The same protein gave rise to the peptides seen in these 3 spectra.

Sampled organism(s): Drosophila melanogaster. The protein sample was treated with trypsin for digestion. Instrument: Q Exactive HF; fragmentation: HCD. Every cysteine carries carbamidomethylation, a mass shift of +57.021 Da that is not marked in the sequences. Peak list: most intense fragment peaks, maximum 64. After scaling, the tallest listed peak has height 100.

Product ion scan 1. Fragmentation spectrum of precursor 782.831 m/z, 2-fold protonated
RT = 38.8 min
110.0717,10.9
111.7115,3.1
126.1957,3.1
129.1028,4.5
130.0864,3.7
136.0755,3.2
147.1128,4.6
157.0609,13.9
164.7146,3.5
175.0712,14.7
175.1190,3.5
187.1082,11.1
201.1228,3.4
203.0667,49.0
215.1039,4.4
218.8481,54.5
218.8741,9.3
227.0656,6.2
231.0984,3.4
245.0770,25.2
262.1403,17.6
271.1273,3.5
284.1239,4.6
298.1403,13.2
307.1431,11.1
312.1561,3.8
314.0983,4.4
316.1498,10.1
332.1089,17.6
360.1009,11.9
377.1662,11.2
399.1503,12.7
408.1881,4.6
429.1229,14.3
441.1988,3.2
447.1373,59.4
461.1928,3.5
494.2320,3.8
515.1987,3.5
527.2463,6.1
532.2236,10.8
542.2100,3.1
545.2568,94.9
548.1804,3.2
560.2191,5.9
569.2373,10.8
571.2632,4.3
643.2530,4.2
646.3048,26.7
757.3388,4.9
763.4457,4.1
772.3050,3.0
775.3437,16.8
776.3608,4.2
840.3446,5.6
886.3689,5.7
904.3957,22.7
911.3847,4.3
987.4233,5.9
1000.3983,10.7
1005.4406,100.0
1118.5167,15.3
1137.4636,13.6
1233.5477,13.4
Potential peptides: {"SDEDITEETPADDK": "99%"}
Ion assignments:
110.0717,10.9 (?)
111.7115,3.1 (?)
126.1957,3.1 (?)
129.1028,4.5 (y1-18)
130.0864,3.7 (y1-17)
136.0755,3.2 (?)
147.1128,4.6 (y1)
157.0609,13.9 (?)
164.7146,3.5 (?)
175.0712,14.7 (a2)
175.1190,3.5 (?)
187.1082,11.1 (?)
201.1228,3.4 (?)
203.0667,49.0 (b2)
215.1039,4.4 (?)
218.8481,54.5 (?)
218.8741,9.3 (?)
227.0656,6.2 (internal DE-18)
231.0984,3.4 (internal TE)
245.0770,25.2 (internal DE)
262.1403,17.6 (y2)
271.1273,3.5 (?)
284.1239,4.6 (internal PAD)
298.1403,13.2 (?)
307.1431,11.1 (?)
312.1561,3.8 (?)
314.0983,4.4 (b3-18)
316.1498,10.1 (?)
332.1089,17.6 (b3)
360.1009,11.9 (internal DED)
377.1662,11.2 (y3)
399.1503,12.7 (internal PADD)
408.1881,4.6 (?)
429.1229,14.3 (b4-18)
441.1988,3.2 (?)
447.1373,59.4 (b4)
461.1928,3.5 (?)
494.2320,3.8 (?)
515.1987,3.5 (?)
527.2463,6.1 (y5-18)
532.2236,10.8 (a5)
542.2100,3.1 (b5-18)
545.2568,94.9 (y5)
548.1804,3.2 (?)
560.2191,5.9 (b5)
569.2373,10.8 (?)
571.2632,4.3 (?)
643.2530,4.2 (b6-18)
646.3048,26.7 (y6)
757.3388,4.9 (y7-18)
763.4457,4.1 (?)
772.3050,3.0 (b7-18)
775.3437,16.8 (y7)
776.3608,4.2 (?)
840.3446,5.6 (?)
886.3689,5.7 (y8-18)
904.3957,22.7 (y8)
911.3847,4.3 (?)
987.4233,5.9 (y9-18)
1000.3983,10.7 (?)
1005.4406,100.0 (y9)
1118.5167,15.3 (y10)
1137.4636,13.6 (?)
1233.5477,13.4 (y11)

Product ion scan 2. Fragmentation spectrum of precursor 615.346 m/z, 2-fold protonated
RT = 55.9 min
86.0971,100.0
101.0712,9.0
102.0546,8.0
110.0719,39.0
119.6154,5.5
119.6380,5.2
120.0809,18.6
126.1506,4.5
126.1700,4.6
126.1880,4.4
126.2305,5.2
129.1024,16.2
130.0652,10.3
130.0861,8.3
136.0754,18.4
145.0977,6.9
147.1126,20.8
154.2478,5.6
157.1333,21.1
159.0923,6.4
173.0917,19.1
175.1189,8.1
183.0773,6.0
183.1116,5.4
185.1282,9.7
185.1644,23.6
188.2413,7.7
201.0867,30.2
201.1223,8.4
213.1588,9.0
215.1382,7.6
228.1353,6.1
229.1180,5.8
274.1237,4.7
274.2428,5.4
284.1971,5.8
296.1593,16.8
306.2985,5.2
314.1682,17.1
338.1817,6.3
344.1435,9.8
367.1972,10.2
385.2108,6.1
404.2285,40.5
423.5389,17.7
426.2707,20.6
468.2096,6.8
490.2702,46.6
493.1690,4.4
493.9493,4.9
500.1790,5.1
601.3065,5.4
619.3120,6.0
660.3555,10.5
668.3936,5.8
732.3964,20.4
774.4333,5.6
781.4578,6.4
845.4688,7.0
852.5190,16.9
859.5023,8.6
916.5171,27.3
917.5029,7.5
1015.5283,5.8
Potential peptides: {"EAIALLEPM(ox)VK": "99%"}
Ion assignments:
86.0971,100.0 (Imm-L/I)
101.0712,9.0 (?)
102.0546,8.0 (a1)
110.0719,39.0 (?)
119.6154,5.5 (?)
119.6380,5.2 (?)
120.0809,18.6 (?)
126.1506,4.5 (?)
126.1700,4.6 (?)
126.1880,4.4 (?)
126.2305,5.2 (?)
129.1024,16.2 (y1-18)
130.0652,10.3 (?)
130.0861,8.3 (y1-17)
136.0754,18.4 (?)
145.0977,6.9 (?)
147.1126,20.8 (y1)
154.2478,5.6 (?)
157.1333,21.1 (internal AI-28)
159.0923,6.4 (?)
173.0917,19.1 (a2)
175.1189,8.1 (?)
183.0773,6.0 (b2-18)
183.1116,5.4 (?)
185.1282,9.7 (internal AI)
185.1644,23.6 (?)
188.2413,7.7 (?)
201.0867,30.2 (b2)
201.1223,8.4 (?)
213.1588,9.0 (?)
215.1382,7.6 (?)
228.1353,6.1 (?)
229.1180,5.8 (?)
274.1237,4.7 (?)
274.2428,5.4 (?)
284.1971,5.8 (?)
296.1593,16.8 (b3-18)
306.2985,5.2 (?)
314.1682,17.1 (b3)
338.1817,6.3 (?)
344.1435,9.8 (?)
367.1972,10.2 (b4-18)
385.2108,6.1 (b4)
404.2285,40.5 (?)
423.5389,17.7 (?)
426.2707,20.6 (y4-64)
468.2096,6.8 (?)
490.2702,46.6 (y4)
493.1690,4.4 (?)
493.9493,4.9 (?)
500.1790,5.1 (?)
601.3065,5.4 (y5-18)
619.3120,6.0 (y5)
660.3555,10.5 (?)
668.3936,5.8 (y6-64)
732.3964,20.4 (y6)
774.4333,5.6 (?)
781.4578,6.4 (?)
845.4688,7.0 (?)
852.5190,16.9 (y8-64)
859.5023,8.6 (?)
916.5171,27.3 (y8)
917.5029,7.5 (?)
1015.5283,5.8 (?)

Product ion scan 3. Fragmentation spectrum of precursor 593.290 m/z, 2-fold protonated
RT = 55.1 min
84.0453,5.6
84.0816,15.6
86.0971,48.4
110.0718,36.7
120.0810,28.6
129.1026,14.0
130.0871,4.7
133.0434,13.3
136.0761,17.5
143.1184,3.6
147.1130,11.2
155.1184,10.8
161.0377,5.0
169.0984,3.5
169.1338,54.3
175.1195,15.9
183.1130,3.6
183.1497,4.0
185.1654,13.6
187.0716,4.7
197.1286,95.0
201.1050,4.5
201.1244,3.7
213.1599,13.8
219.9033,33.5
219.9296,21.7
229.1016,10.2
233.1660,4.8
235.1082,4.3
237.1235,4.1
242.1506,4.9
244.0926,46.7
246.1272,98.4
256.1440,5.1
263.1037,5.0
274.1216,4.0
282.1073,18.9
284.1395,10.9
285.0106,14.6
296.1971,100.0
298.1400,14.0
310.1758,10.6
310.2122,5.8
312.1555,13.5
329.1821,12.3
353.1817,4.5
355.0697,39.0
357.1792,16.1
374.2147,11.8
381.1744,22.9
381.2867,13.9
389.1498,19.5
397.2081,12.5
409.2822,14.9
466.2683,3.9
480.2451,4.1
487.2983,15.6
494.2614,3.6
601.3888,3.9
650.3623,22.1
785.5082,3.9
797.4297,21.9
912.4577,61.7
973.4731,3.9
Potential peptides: {"CIDFYIAQR": "99%"}
Ion assignments:
84.0453,5.6 (Imm-Q-17)
84.0816,15.6 (?)
86.0971,48.4 (Imm-L/I)
110.0718,36.7 (?)
120.0810,28.6 (Imm-F)
129.1026,14.0 (?)
130.0871,4.7 (?)
133.0434,13.3 (a1)
136.0761,17.5 (Imm-Y)
143.1184,3.6 (?)
147.1130,11.2 (?)
155.1184,10.8 (?)
161.0377,5.0 (?)
169.0984,3.5 (?)
169.1338,54.3 (?)
175.1195,15.9 (y1)
183.1130,3.6 (?)
183.1497,4.0 (?)
185.1654,13.6 (?)
187.0716,4.7 (?)
197.1286,95.0 (?)
201.1050,4.5 (?)
201.1244,3.7 (?)
213.1599,13.8 (?)
219.9033,33.5 (?)
219.9296,21.7 (?)
229.1016,10.2 (?)
233.1660,4.8 (?)
235.1082,4.3 (?)
237.1235,4.1 (?)
242.1506,4.9 (?)
244.0926,46.7 (?)
246.1272,98.4 (a2)
256.1440,5.1 (?)
263.1037,5.0 (?)
274.1216,4.0 (b2)
282.1073,18.9 (?)
284.1395,10.9 (?)
285.0106,14.6 (?)
296.1971,100.0 (?)
298.1400,14.0 (?)
310.1758,10.6 (?)
310.2122,5.8 (?)
312.1555,13.5 (?)
329.1821,12.3 (?)
353.1817,4.5 (?)
355.0697,39.0 (?)
357.1792,16.1 (?)
374.2147,11.8 (y3)
381.1744,22.9 (?)
381.2867,13.9 (?)
389.1498,19.5 (b3)
397.2081,12.5 (?)
409.2822,14.9 (?)
466.2683,3.9 (?)
480.2451,4.1 (?)
487.2983,15.6 (y4)
494.2614,3.6 (?)
601.3888,3.9 (?)
650.3623,22.1 (y5)
785.5082,3.9 (?)
797.4297,21.9 (y6)
912.4577,61.7 (y7)
973.4731,3.9 (?)

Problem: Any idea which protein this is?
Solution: 26S proteasome non-ATPase regulatory subunit 1 (Rpn2, Q9V3P6).

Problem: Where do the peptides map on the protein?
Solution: CIDFYIAQR (105-113), SDEDITEETPADDK (305-318), EAIALLEPMVK (682-692).

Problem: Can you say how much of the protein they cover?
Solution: The sequence coverage is 34 of 1020 residues, equal to 3%.